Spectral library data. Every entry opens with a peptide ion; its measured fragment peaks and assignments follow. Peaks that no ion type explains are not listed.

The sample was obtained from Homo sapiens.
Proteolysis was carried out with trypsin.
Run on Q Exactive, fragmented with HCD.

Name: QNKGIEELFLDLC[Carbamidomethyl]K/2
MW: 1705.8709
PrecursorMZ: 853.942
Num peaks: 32
120.081 506 immonium F
129.102 828 y(1)-H2O
130.086 151 y(1)-NH3
133.043 138 immonium C(cam)
147.113 248 y(1)
225.098 217 b(2)-H2O
226.082 122 b(2)-NH3
243.108 114 b(2)
274.121 116 int. LC[Carbamidomethyl]
289.133 105 y(2)-H2O
307.143 870 y(2)
353.193 190 b(3)-H2O
376.186 114 int. FLD
411.198 196 b(4)-NH3
420.227 515 y(3)
524.282 151 b(5)-NH3
535.253 438 y(4)
635.324 128 b(11)-H2O^2
648.337 346 y(5)
732.890 292 y(12)^2
795.403 448 y(6)
844.935 705 parent-H2O^2
845.432 999 parent-NH3^2
894.467 116 b(8)-H2O
895.453 116 b(8)-NH3
908.490 330 y(7)
1037.529 246 y(8)
1041.535 121 b(9)-H2O
1166.572 565 y(9)
1269.644 214 b(11)-H2O
1336.679 670 y(11)
1464.775 181 y(12)
ID confidence: 0.99

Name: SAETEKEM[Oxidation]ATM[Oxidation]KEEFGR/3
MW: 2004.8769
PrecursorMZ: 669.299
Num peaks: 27
102.055 204 immonium E
131.081 999 a(2)
159.076 875 b(2)
175.119 110 y(1)
232.140 104 y(2)
288.119 253 b(3)
379.207 213 y(3)
508.250 279 y(4)
616.607 114 y(15)^3
619.287 255 y(5)-H2O
637.292 550 y(5)
640.291 118 y(16)^3
647.966 988 parent-CH4SO^3
663.629 156 parent-NH3^3
712.844 242 y(12)-CH4SO^2
744.841 155 y(12)^2
745.348 156 y(12)^2 M+1
765.386 344 y(6)
777.364 199 y(13)-CH4SO^2
809.365 179 y(13)^2
827.888 412 y(14)-CH4SO^2
848.427 171 y(7)-CH4SO
859.886 310 y(14)^2
892.408 330 y(15)-CH4SO^2
912.417 120 y(7)
915.401 103 y(15)-H2O^2
924.409 293 y(15)^2
ID confidence: 0.99

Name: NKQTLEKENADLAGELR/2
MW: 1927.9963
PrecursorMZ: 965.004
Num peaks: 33
175.119 134 y(1)
226.118 123 b(2)-NH3
243.145 229 b(2)
288.202 282 y(2)
353.192 111 b(3)-H2O
371.203 243 b(3)
472.249 129 b(4)
474.266 129 y(4)
545.303 124 y(5)
567.323 86 b(5)-H2O
585.334 150 b(5)
658.386 540 y(6)
714.376 178 b(6)
773.414 140 y(7)
779.906 104 y(14)^2
834.927 136 y(15)-H2O^2
835.424 279 y(15)-NH3^2
842.471 120 b(7)
843.934 331 y(15)^2
907.982 184 y(16)^2
953.502 81 b(8)-H2O
955.997 380 parent-H2O^2
956.492 999 parent-NH3^2
958.492 361 y(9)
971.514 99 b(8)
1087.535 564 y(10)
1215.630 673 y(11)
1271.621 215 b(11)
1344.673 602 y(12)
1457.755 335 y(13)
1558.804 512 y(14)
1641.807 87 b(15)
1686.862 139 y(15)
ID confidence: 0.99